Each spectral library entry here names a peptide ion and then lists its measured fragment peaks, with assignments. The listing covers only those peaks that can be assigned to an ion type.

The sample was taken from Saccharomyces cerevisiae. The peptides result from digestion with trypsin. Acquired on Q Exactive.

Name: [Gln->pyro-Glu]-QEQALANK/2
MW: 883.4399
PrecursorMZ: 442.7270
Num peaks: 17
84.045 174 a1
84.081 303 K-NH3 immonium
86.097 999 L/I immonium
87.055 30 N immonium
101.071 153 Q immonium
102.055 107 E immonium
129.102 373 y1-H2O
130.086 112 y1-NH3
147.112 143 y1
241.081 46 b2
244.127 31 y2-NH3
261.154 43 y2
332.191 112 y3
369.138 104 b3
440.178 36 b4
445.274 51 y4
516.308 43 y5
Reliability: 99%

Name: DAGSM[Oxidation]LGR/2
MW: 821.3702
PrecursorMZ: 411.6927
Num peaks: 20
86.096 94 L/I immonium
88.039 152 a1
112.087 19 R-NH3 immonium
159.076 999 a2
175.118 164 y1
187.070 350 b2
232.140 154 y2
244.092 54 b3
246.633 23 y4^2+
281.143 16 y5-H2O^2+
290.148 59 y5^2+
309.653 105 y6-H2O^2+
345.222 200 y3
428.256 91 y4-CH4SO
492.258 117 y4
515.293 88 y5-CH4SO
572.312 545 y6-CH4SO
579.290 88 y5
618.298 27 y6-H2O
636.310 322 y6
Reliability: 99%

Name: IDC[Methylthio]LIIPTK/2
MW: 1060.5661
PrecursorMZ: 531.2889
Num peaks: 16
74.060 18 T immonium
84.081 89 K-NH3 immonium
86.097 999 L/I immonium
129.102 111 y1-H2O
130.086 23 y1-NH3
147.112 59 y1
201.123 140 a2
229.118 154 b2
248.159 23 y2
263.087 55 internal C[Methylthio]L
345.212 330 y3
376.171 28 internal C[Methylthio]LI
378.114 83 b3
458.294 78 y4
684.462 20 y6
833.463 27 y7
Reliability: 99%

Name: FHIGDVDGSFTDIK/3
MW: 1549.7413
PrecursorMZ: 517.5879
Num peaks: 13
110.071 999 H immonium
120.081 773 F immonium
129.102 380 y1-H2O
130.086 113 y1-NH3
147.112 219 y1
260.197 254 y2
285.133 285 b2
398.217 69 b3
476.270 145 y4
570.264 275 b5
623.336 190 y5
669.335 65 b6
882.417 60 y8
Reliability: 99%

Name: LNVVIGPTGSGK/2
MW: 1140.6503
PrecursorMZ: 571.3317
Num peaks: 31
84.081 78 K-NH3 immonium
86.097 618 L/I immonium
129.102 146 y1-H2O
130.086 21 y1-NH3
143.118 77 internal IG-CO
147.113 74 y1
159.076 24 internal TG
171.112 69 internal IG
171.149 72 internal VV-CO
186.123 80 y2-H2O
199.144 23 internal VV
200.139 74 a2
204.134 22 y2
211.107 129 b2-NH3
213.159 21 internal VI
214.118 22 internal NV
228.134 999 b2
291.166 54 y3
313.186 71 internal NVV
327.202 467 b3
348.187 88 y4
398.277 28 a4
400.182 21 internal PTGSG
426.270 94 b4
546.288 227 y6
585.299 60 y7-H2O
603.309 726 y7
698.377 48 y8-H2O
716.392 621 y8
815.459 415 y9
914.527 162 y10
Reliability: 99%